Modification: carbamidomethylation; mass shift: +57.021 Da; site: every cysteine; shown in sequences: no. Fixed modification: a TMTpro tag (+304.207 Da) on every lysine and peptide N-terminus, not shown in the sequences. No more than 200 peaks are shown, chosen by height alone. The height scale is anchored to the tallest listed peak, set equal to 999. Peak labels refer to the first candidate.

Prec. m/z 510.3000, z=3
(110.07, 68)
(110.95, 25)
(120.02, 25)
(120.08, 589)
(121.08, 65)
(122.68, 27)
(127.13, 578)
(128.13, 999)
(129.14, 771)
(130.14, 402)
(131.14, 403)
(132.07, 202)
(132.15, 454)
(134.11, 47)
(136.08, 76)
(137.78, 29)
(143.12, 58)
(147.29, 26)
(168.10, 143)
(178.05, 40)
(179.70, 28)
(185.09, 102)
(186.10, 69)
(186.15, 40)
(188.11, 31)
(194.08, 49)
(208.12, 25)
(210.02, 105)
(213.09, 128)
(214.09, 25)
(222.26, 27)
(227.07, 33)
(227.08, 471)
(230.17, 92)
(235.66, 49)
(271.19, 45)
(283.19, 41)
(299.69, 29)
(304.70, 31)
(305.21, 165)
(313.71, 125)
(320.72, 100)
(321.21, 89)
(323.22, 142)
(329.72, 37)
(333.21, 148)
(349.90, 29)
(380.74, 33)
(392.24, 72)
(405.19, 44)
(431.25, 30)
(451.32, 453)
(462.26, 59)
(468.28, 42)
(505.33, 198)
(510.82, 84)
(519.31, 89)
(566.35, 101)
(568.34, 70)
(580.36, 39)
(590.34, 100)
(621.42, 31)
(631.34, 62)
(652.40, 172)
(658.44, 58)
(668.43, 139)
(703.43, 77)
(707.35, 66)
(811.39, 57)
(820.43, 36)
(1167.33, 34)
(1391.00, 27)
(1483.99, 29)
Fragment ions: 451.32 y(1), 566.35 y(2), 333.21 y(3)++, 392.24 b(1), 505.33 b(2), 652.40 b(3), 120.08 F immonium, 305.21 intact tag, 127.13 reporter ion, 128.13 reporter ion, 129.14 reporter ion, 130.14 reporter ion, 131.14 reporter ion, 132.15 reporter ion, 121.08 F immonium isotope
Top hit: SLFPDVDK
Confidence: high
Modifications: only the fixed ones; Calculated monoisotopic mass: 1527.8794 Da; Mass error: -0.8 ppm; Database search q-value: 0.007; Observed mass: 1527.878 Da

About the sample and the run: Protease for the digest: trypsin. Instrument used: Orbitrap Exploris 480. These are deconvoluted peaks, so an ion of higher charge, the precursor included, can appear at its 1+ m/z.